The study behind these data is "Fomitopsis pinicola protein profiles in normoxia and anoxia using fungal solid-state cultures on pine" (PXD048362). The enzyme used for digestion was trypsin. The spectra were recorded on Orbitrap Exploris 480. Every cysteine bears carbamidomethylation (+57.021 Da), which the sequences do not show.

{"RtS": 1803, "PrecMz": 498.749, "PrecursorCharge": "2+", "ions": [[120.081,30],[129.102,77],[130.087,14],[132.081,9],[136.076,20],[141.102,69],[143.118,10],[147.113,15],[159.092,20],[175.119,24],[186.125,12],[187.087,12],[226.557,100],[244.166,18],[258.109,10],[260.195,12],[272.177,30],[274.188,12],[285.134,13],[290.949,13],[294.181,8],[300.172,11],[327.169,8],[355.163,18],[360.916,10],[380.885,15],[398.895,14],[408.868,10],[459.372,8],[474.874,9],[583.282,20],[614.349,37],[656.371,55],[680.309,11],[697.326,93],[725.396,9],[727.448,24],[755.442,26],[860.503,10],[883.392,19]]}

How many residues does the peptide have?
Residues: 8.

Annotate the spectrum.
- 175.12: y1 +R
- 583.28: y5
- 697.33: y6 +N
- 883.39: y7 +W
- 300.17: b2 +LW
- 680.31: y6-NH3
- 272.18: a2
- 136.08: immonium Y
- 159.09: immonium W

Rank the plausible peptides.
LWNSGTYR, near certain

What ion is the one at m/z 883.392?
m/z 883.392 is assigned as y7, that is, the last 7 residues (WNSGTYR), charge 1+.

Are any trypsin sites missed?
None present.